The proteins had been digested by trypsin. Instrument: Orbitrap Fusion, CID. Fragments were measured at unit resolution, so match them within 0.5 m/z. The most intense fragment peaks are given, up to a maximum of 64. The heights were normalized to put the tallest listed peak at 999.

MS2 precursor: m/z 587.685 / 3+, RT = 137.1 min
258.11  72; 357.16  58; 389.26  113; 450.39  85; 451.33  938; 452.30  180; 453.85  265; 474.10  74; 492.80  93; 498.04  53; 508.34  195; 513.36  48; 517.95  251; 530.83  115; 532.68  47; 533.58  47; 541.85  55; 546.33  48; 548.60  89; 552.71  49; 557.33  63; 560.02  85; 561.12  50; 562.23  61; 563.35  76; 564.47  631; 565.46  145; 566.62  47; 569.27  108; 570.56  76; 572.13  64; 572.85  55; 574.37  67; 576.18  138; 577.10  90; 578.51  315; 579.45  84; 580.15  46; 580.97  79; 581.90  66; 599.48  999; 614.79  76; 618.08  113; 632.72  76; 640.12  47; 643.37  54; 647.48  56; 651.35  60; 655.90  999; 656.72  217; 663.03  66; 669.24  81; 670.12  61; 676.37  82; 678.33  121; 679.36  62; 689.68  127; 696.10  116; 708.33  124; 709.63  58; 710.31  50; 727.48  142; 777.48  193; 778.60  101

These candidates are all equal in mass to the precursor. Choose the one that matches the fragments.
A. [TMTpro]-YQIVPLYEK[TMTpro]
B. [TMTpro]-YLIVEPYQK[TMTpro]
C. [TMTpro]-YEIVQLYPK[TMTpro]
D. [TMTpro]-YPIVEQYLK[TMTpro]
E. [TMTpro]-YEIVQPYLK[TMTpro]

[TMTpro]-YPIVEQYLK[TMTpro], listed as D.

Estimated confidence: confident
Fragment assignments: 451.33 [y1+], 564.47 [y2+], 727.48 [y3+], 492.80 [y5++], 678.33 [b3+], 777.48 [b4+], 389.26 [b4++], 453.85 [b5++], 517.95 [b6++], 599.48 [b7++], 655.90 [b8++], 452.30 [y1+ 13C], 565.46 [y2+ 13C], 679.36 [b3+ 13C], 778.60 [b4+ 13C]